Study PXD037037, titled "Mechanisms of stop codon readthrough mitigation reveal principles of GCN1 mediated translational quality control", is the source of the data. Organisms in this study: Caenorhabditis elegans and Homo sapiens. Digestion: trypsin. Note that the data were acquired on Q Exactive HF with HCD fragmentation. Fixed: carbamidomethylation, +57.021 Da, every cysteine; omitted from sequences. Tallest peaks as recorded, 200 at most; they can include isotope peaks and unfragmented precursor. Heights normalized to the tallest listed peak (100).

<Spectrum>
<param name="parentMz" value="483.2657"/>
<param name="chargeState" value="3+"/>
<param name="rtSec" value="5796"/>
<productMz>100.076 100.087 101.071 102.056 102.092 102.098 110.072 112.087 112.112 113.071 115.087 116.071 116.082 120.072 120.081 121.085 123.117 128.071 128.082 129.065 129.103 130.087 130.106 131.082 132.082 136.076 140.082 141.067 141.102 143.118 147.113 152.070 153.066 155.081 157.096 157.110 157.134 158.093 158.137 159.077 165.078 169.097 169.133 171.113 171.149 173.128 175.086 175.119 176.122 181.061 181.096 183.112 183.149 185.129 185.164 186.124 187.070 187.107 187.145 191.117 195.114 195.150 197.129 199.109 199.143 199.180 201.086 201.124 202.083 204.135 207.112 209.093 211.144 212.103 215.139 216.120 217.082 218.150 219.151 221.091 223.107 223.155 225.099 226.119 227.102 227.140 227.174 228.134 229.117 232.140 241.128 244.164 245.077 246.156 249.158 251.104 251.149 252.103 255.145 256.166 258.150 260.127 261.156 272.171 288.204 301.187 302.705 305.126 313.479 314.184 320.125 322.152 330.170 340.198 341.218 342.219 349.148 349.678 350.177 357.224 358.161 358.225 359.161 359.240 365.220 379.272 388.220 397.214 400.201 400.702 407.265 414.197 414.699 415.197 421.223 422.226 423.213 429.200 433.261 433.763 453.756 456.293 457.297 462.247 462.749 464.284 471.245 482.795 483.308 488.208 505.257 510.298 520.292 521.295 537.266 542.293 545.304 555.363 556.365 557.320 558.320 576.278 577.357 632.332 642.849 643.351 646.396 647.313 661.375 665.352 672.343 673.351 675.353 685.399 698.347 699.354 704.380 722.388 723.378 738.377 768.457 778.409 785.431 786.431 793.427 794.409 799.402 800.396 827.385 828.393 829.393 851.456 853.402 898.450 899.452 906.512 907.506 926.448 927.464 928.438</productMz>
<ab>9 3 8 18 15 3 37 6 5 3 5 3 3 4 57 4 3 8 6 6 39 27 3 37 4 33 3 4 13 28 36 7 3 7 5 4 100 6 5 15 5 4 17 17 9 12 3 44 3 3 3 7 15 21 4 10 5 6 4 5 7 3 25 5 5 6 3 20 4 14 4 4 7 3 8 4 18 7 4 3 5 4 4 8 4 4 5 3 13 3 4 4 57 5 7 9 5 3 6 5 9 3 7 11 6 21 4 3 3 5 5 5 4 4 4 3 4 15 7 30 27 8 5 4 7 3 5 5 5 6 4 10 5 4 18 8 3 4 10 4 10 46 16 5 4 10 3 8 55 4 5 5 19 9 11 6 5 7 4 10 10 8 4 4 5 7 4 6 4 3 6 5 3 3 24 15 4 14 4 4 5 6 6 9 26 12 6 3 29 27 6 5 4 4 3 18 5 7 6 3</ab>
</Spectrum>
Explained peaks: E immonium at 102.056 | F immonium at 120.081 | F immonium isotope at 121.085 | y(1)-H2O at 129.103 | y(1)-NH3 at 130.087 | y(1)-H2O isotope at 130.106 | y(1) at 147.113 | a(2) at 157.134 | a(2) isotope at 158.137 | y(3)++ at 183.112 | b(2) at 185.129 | y(2)-NH3 at 201.124 | y(2) at 218.150 | int. AGKG at 314.184 | int. GDF at 320.125 | int. IDE at 358.161 | int. IDE isotope at 359.161 | y(3) at 365.220 | y(8)++ at 397.214 | b(4) at 429.200 | y(9)++ at 453.756 | int. IDEI at 471.245 | y(10)++ at 510.298 | y(5) at 537.266 | b(11)++ at 542.293 | y(12)++ at 632.332 | y(6) at 665.352 | y(7)-H2O at 704.380 | y(7) at 722.388 | y(8) at 793.427 | y(9) at 906.512
Proposed sequence: AIDEILAGKGDFAK (confidence 0.99)
Mods: none | Calculated monoisotopic mass: 1446.7718 Da | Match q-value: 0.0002 | Observed mass: 1446.775 Da